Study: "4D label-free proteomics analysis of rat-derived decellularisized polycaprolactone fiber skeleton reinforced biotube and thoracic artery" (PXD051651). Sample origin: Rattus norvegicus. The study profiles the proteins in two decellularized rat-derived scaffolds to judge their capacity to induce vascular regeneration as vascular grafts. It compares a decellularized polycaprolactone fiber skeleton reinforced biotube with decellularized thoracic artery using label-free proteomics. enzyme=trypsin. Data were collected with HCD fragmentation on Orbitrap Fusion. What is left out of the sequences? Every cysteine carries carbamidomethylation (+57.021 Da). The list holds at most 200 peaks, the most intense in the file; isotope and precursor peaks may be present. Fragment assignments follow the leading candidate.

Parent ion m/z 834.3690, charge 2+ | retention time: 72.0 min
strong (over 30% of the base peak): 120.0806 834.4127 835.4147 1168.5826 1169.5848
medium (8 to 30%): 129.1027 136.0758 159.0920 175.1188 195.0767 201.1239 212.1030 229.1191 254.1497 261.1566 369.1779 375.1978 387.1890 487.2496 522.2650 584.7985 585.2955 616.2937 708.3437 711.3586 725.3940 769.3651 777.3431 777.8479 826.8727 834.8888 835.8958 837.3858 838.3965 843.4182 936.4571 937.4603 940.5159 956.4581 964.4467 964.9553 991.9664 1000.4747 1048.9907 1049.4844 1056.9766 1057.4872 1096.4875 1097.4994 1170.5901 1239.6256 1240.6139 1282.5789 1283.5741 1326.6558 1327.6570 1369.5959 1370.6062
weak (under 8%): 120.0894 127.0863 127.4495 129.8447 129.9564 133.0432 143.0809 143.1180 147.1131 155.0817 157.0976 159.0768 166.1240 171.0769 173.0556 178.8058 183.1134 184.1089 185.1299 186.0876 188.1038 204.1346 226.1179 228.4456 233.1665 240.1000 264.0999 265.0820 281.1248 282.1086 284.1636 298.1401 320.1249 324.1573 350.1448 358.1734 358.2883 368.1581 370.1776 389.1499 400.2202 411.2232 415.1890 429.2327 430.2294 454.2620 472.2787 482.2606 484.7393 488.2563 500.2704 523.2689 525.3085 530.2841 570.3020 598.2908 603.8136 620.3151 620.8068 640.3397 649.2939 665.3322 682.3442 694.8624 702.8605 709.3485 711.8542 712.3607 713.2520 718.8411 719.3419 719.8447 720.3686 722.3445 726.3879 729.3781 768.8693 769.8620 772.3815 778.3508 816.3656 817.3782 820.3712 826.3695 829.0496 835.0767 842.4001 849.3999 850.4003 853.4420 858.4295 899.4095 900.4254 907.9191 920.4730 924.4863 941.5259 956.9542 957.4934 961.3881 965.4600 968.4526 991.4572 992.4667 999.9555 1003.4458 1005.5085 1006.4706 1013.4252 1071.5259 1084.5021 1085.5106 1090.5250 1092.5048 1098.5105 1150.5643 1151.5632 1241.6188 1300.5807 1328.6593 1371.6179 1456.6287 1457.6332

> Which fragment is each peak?
120.08 immonium F; 129.10 y1-H2O; 133.04 immonium C(cam); 147.11 y1; 159.09 immonium W; 184.11 a2; 195.08 b2-NH3; 212.10 b2; 261.16 y2; 281.12 b3-H2O; 282.11 b3-NH3; 358.17 y3-NH3; 368.16 b4-H2O; 375.20 y3; 389.15 internal-CVE; 522.27 y4; 523.27 y4+i; 708.34 y5; 709.35 y5+i; 777.34 y12^2; 777.85 y12^2+i; 778.35 y12^2+2i; 820.37 y6-NH3; 837.39 y6; 838.40 y6+i; 936.46 y7; 937.46 y7+i; 1096.49 y8; 1097.50 y8+i; 1098.51 y8+2i; 1282.58 y9; 1283.57 y9+i; 1369.60 y10; 1370.61 y10+i; 1371.62 y10+2i; 1456.63 y11; 1457.63 y11+i

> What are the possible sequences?
NPSSWCVEWFNNK, almost certain, 99%

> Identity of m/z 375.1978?
The ion at m/z 375.1978 is y3, corresponding to the last 3 residues (NNK), charge 1+.

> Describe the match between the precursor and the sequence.
Compared with the calculated m/z (834.3672), the error amounts to +2.2 ppm.

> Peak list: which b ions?
b2.